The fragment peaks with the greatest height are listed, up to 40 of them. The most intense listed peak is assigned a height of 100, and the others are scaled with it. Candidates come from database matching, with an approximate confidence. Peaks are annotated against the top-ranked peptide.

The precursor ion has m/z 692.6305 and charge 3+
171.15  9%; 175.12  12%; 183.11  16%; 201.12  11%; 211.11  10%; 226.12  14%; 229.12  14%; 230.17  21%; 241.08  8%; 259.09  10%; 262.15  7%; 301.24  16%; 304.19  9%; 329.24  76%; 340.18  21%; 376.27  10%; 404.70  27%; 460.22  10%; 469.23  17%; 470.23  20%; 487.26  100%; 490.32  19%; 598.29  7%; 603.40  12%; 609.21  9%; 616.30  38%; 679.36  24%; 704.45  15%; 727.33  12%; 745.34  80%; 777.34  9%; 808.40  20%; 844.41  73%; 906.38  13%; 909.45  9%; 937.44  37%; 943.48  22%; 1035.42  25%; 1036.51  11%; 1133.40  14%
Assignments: {"y1": 175.12, "int. EV-CO": 201.12, "int. EV-H2O": 211.11, "int. PQ": 226.12, "int. EV": 229.12, "whole tag": 230.17, "int. EE-H2O": 241.08, "int. EE": 259.09, "y2": 262.15, "a1": 301.24, "b1": 329.24, "y4-NH3": 470.23, "y4": 487.26, "y5-H2O": 598.29, "y5": 616.30, "y6-H2O": 727.33, "y6": 745.34, "b5-H3PO4": 777.34, "y7": 844.41, "b6-H3PO4": 906.38, "y8": 943.48, "b7-H3PO4": 1035.42, "b7": 1133.40}
Leading candidate: (tmt)-VPS(ph)S(ph)DEEVVEEPQSR
Estimated probability: 0.99
Could also be: none
Modified residues: a TMT 6/10/11-plex tag on the N-terminus, phosphorylation on S3 and phosphorylation on S4 | Share of listed intensity explained: 69% | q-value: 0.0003 | Protein's organism: Homo sapiens | Neutral mass: 2074.870 Da

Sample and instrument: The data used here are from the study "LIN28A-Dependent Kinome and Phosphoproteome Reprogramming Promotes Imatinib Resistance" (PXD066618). The sample analysed here came from Homo sapiens. The sample: material: cells; medium: IMDM with GlutaMAX and 10% fetal bovine serum; extract: pSer/pThr phosphopeptides (Ti4+-IMAC). Protease used: trypsin. The mass spectrometer used was Q Exactive Plus, with HCD as the fragmentation method.